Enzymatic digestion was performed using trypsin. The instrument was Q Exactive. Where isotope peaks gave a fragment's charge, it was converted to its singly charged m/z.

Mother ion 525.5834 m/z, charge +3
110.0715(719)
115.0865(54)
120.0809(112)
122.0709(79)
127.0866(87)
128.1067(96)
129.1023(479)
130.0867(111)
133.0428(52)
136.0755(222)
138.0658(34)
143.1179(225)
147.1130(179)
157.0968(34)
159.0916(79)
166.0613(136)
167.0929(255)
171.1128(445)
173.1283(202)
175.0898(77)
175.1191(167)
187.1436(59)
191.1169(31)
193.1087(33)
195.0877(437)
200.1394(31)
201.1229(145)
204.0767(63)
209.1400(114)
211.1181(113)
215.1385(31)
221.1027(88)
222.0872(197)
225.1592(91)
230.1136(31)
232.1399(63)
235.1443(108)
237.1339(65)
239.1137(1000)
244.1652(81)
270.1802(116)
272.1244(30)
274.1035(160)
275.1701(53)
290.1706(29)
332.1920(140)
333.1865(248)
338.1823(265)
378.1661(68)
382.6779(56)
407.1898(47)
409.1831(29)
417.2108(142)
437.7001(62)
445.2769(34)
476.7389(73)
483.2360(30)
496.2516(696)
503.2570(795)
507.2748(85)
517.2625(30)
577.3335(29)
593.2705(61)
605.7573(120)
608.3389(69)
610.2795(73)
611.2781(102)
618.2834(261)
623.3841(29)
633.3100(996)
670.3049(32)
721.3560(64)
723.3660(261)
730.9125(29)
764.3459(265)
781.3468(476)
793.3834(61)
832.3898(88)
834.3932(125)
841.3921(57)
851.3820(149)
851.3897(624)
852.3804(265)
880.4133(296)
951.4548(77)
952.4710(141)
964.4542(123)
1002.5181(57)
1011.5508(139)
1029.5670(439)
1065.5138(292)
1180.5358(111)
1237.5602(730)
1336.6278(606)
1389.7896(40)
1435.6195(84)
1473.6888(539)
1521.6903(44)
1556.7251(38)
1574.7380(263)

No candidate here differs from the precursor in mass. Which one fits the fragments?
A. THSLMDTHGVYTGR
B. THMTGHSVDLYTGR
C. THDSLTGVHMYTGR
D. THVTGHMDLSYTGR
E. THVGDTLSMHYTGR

Final answer: E, THVGDTLSMHYTGR. Matched b and y ions stand at 7 for A, 8 for B, 9 for C, 12 for D and 16 for E.

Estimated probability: 99%
Interpreted peaks: 239.1137: b2, 633.3100: y5, 1237.5602: y11, 110.0715: imm. H, 496.2516: y4, 1336.6278: y12, 1473.6888: y13, 129.1023: int(VG-CO), 1065.5138: y9, 764.3459: y6, 338.1823: b3, 1574.7380: parent, 333.1865: y3, 136.0755: imm. Y, 173.1283: int(LS-CO), 175.1191: y1, 274.1035: int(GDT), 851.3820: y7, 201.1229: int(LS), 209.1400: int(HV-CO), 211.1181: a2, 1180.5358: y10, 611.2781: b6, 221.1027: b2-H2O, 610.2795: y11-H2O++, 237.1339: int(HV), 232.1399: y2, 793.3834: b8-H2O, 593.2705: b6-H2O, 187.1436: int(TL-CO), 382.6779: y6++, 157.0968: int(VG), 215.1385: int(TL), 272.1244: int(VGD), 409.1831: int(HVGD)